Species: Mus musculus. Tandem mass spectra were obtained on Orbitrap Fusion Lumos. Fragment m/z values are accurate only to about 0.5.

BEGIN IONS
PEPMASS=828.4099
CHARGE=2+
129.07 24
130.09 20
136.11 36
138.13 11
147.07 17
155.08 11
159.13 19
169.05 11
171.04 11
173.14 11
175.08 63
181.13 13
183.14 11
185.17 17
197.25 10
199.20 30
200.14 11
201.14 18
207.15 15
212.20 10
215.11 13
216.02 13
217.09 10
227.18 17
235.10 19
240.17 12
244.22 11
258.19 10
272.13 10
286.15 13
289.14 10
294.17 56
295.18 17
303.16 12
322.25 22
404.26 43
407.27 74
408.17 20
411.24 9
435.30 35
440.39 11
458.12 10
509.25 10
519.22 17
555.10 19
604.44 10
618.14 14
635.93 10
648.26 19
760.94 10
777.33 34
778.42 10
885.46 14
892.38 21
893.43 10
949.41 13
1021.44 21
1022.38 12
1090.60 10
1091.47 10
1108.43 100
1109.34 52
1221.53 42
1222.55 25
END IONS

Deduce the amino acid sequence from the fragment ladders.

The precursor, m/z 828.4099 with charge state 2+, has neutral mass 1654.805 Da.

Stepping through the y ions from the C-terminus, beginning from water plus a proton (19.018):
y1 175.08: +156.06 = R
y2 303.16: +128.08 = K/Q
y3 404.26: +101.10 = T
y4 519.22: +114.96 = D
y5 648.26: +129.04 = E
y6 777.33: +129.07 = E
y7 892.38: +115.05 = D
y8 1021.44: +129.06 = E
y9 1108.43: +86.99 = S
y10 1221.53: +113.10 = L/I
MH+ - last y ion: 434.28 = a stretch that the mass alone does not identify

In the b series, reading runs from the N-terminus and begins at a proton (1.007):
b ion 322.25: +321.24 = a stretch that the mass alone does not identify
b ion 435.30: +113.05 = L/I

What the steps support is <gap 321.24>LLSEDEEDT(K/Q)R; they leave the rest open. L = Leu or Ile.

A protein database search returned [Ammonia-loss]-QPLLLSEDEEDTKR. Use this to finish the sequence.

[Ammonia-loss]-QPL weighs 321.169, for the gap of 321.24.
Its calculated mass is 1654.805 Da, and the precursor gives 1654.805.

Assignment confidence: very strong, 99%
Explained peaks: 175.08 -> y1 | 181.13 -> a2 | 286.15 -> y2-NH3 | 294.17 -> a3 | 303.16 -> y2 | 322.25 -> b3 | 404.26 -> y3 | 407.27 -> a4 | 435.30 -> b4 | 519.22 -> y4 | 648.26 -> y5 | 777.33 -> y6 | 778.42 -> y6+i | 892.38 -> y7 | 893.43 -> y7+i | 1021.44 -> y8 | 1022.38 -> y8+i | 1091.47 -> y9-NH3 | 1108.43 -> y9 | 1109.34 -> y9+i | 1221.53 -> y10 | 1222.55 -> y10+i